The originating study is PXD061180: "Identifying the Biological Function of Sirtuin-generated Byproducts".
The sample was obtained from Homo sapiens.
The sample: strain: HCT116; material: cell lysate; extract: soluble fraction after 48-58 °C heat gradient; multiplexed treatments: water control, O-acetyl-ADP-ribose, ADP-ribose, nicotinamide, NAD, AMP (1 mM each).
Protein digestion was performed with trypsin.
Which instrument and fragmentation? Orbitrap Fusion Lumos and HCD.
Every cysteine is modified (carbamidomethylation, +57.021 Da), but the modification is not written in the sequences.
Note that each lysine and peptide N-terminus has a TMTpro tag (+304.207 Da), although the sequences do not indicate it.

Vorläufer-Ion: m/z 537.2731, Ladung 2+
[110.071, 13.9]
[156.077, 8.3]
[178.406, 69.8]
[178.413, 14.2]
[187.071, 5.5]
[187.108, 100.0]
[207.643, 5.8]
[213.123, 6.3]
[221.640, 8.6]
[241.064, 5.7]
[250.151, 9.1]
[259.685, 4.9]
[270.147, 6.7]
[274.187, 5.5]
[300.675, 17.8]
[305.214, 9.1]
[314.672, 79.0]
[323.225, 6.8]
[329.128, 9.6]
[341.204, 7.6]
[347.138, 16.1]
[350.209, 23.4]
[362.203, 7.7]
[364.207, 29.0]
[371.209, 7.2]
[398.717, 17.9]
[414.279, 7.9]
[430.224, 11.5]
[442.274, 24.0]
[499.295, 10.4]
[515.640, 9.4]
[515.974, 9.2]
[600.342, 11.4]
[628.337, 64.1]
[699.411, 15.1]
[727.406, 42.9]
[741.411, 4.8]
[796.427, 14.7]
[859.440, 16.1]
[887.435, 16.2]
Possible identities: {"HGEVCPA": "secure"}
Theoretical neutral mass: 1072.5296 Da | Precursor error: +1.9 ppm | Backbone bonds with an ion: 5 of 6 | Order not shown by the fragments: P6-A7
Labelled peaks:
[110.071, 13.9] (imm. H)
[156.077, 8.3] (unassigned)
[178.406, 69.8] (unassigned)
[178.413, 14.2] (unassigned)
[187.071, 5.5] (internal-GE)
[187.108, 100.0] (y2)
[207.643, 5.8] (unassigned)
[213.123, 6.3] (unassigned)
[221.640, 8.6] (unassigned)
[241.064, 5.7] (unassigned)
[250.151, 9.1] (unassigned)
[259.685, 4.9] (unassigned)
[270.147, 6.7] (unassigned)
[274.187, 5.5] (unassigned)
[300.675, 17.8] (unassigned)
[305.214, 9.1] (cleaved tag)
[314.672, 79.0] (unassigned)
[323.225, 6.8] (unassigned)
[329.128, 9.6] (y3-H2O)
[341.204, 7.6] (unassigned)
[347.138, 16.1] (y3)
[350.209, 23.4] (unassigned)
[362.203, 7.7] (unassigned)
[364.207, 29.0] (b4++)
[371.209, 7.2] (unassigned)
[398.717, 17.9] (unassigned)
[414.279, 7.9] (a1)
[430.224, 11.5] (unassigned)
[442.274, 24.0] (b1)
[499.295, 10.4] (b2)
[515.640, 9.4] (unassigned)
[515.974, 9.2] (unassigned)
[600.342, 11.4] (a3)
[628.337, 64.1] (b3)
[699.411, 15.1] (a4)
[727.406, 42.9] (b4)
[741.411, 4.8] (unassigned)
[796.427, 14.7] (unassigned)
[859.440, 16.1] (a5)
[887.435, 16.2] (b5)